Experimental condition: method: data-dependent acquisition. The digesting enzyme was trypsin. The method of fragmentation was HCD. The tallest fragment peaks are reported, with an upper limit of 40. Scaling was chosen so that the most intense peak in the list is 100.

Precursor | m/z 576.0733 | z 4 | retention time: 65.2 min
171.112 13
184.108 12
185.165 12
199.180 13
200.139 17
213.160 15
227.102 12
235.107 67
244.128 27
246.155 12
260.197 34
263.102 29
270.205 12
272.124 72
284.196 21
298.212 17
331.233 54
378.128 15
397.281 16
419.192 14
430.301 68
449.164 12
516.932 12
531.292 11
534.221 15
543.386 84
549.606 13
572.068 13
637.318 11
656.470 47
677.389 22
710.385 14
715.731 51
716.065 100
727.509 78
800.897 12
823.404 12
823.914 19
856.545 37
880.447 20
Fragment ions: 260.197: y2 +LK, 331.233: y3 +A, 430.301: y4 +V, 543.386: y5 +L, 656.470: y6 +L, 727.509: y7 +A, 856.545: y8 +E, 677.389: y18 3+, 715.731: y19 3+ +D, 272.124: b2 +[+57.0215]-VD, 419.192: b3 +F, 534.221: b4 +D, 823.404: b14 2+, 244.128: a2, 171.112: internal VA, 185.165: internal LV-CO, 213.160: internal LV, 235.107: internal DF-CO, 263.102: internal DF, 284.196: internal LVA, 298.212: internal ALL, 378.128: internal DFD, 397.281: internal ALLV, 449.164: internal DFDA, 716.065: y19 3+ isotope
Best hit: [+57.0215]-VDFDADKLKENLEALLVALK [likely] / VD[+57.0215]FDADKLKENLEALLVALK [long shot]
Measured neutral mass: 2300.264 Da